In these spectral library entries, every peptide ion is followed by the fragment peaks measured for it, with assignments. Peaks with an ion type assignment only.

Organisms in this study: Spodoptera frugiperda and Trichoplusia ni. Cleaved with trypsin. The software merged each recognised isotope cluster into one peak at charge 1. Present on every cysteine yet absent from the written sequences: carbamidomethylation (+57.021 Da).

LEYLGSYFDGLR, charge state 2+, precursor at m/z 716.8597
(120.081, 292) [F immonium] (136.076, 858) [Y immonium] (143.118, 45) [internal-LG-CO] (158.092, 62) [y1-NH3] (171.112, 47) [internal-LG]
(175.119, 316) [y1] (215.139, 524) [a2] (243.133, 893) [b2] (249.159, 292) [internal-YL-CO] (265.118, 129) [internal-EY-CO]
(277.153, 128) [internal-YL] (293.112, 47) [internal-EY] (345.224, 715) [y3] (406.197, 174) [b3] (460.251, 39) [y4]
(607.319, 85) [y5] (770.381, 121) [y6] (857.412, 155) [y7] (896.417, 87) [y8-H2O] (914.435, 999) [y8]
(1027.518, 343) [y9] (1190.582, 315) [y10] (1319.616, 39) [y11]
Est. probability: 0.99

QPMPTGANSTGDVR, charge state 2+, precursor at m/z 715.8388
(129.066, 32) [internal-GA] (158.092, 29) [y1-NH3] (171.113, 117) [internal-PT-CO] (175.119, 217) [y1] (181.096, 108) [internal-PT-H2O]
(198.124, 30) [a2] (199.108, 85) [internal-PT] (208.108, 307) [b2-H2O] (226.119, 105) [b2] (256.129, 29) [internal-PTG]
(274.187, 999) [y2] (327.166, 34) [internal-PTGA] (339.148, 46) [b3-H2O] (340.132, 127) [b3-NH3] (357.158, 92) [b3]
(547.285, 36) [y5] (634.317, 81) [y6] (748.359, 139) [y7] (819.396, 89) [y8] (876.417, 287) [y9]
(977.464, 152) [y10] (1056.506, 47) [y11-H2O] (1074.517, 477) [y11] (1139.480, 255) [b12-H2O] (1205.559, 177) [y12]
Est. probability: 0.99

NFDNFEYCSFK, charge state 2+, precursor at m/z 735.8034
(120.081, 999) [F immonium] (129.102, 139) [y1-H2O] (130.086, 90) [y1-NH3] (133.043, 56) [C(cam) immonium] (136.076, 80) [Y immonium]
(147.113, 175) [y1] (207.113, 44) [internal-SF-CO] (217.097, 283) [internal-SF-H2O] (230.078, 93) [internal-DN] (234.124, 858) [a2]
(235.107, 61) [internal-SF] (245.092, 198) [b2-NH3] (248.070, 32) [internal-CS] (262.119, 267) [b2] (263.103, 48) [internal-FD]
(277.118, 79) [internal-FE] (294.181, 149) [y2] (324.101, 51) [internal-YC] (359.135, 52) [b3-H2O] (360.118, 72) [b3-NH3]
(377.146, 151) [b3] (381.213, 231) [y3] (391.161, 51) [internal-NFE] (393.123, 28) [internal-YCS-H2O] (395.137, 24) [internal-CSF]
(411.133, 34) [internal-YCS] (440.181, 28) [internal-FEY] (474.162, 26) [b4-NH3] (506.190, 83) [internal-DNFE] (524.219, 28) [y4-NH3]
(541.244, 274) [y4] (704.307, 308) [y5] (815.338, 63) [y6-H2O] (833.349, 180) [y6] (980.417, 118) [y7]
(1077.432, 35) [y8-NH3] (1094.459, 90) [y8] (1192.464, 29) [y9-NH3] (1209.487, 131) [y9]
Est. probability: 0.99